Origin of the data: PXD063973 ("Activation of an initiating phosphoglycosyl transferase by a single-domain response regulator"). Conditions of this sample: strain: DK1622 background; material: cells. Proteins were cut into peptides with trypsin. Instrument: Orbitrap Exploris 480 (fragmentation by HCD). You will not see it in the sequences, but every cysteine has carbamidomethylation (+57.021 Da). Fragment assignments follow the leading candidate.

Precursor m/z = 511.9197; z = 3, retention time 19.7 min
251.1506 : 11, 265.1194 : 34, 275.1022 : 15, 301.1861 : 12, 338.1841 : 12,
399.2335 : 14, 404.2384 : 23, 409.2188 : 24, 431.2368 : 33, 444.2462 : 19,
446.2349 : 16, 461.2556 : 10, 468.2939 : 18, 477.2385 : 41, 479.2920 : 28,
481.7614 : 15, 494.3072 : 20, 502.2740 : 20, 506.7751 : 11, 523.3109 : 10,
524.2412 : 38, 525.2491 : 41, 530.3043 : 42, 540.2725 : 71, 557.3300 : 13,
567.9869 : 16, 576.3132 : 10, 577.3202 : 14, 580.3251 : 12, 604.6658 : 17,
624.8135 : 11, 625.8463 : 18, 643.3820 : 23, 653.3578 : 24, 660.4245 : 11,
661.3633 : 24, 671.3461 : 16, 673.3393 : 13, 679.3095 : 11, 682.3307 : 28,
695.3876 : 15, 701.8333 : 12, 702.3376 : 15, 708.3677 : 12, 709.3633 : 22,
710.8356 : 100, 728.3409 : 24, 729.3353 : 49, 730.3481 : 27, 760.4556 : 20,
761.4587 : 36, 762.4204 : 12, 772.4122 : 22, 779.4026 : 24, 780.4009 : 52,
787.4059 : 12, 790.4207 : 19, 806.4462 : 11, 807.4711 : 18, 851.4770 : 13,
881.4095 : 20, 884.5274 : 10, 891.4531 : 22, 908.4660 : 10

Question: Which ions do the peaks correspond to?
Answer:
446.2349  y7^2
540.2725  y4
624.8135  y10^2
653.3578  y5
682.3307  y11^2
701.8333  y12-H2O^2
702.3376  y12-H2O^2 M+1
710.8356  y12^2
790.4207  y6
881.4095  b8
891.4531  y7

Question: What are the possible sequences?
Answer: IGDEDLTHLPMHR
Certainty: 0.99
Close rivals: none

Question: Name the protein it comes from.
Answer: Lipopolysaccharide export system ATP-binding protein LptB (MXAN_1060, Q1DDF2), residues 64 to 76.

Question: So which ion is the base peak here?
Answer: The ion observed at m/z 710.8356 is y12^2. It represents the last 12 residues (GDEDLTHLPMHR), charge 2+.

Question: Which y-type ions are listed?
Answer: y4, y5, y6, y7, y10, y11 and y12.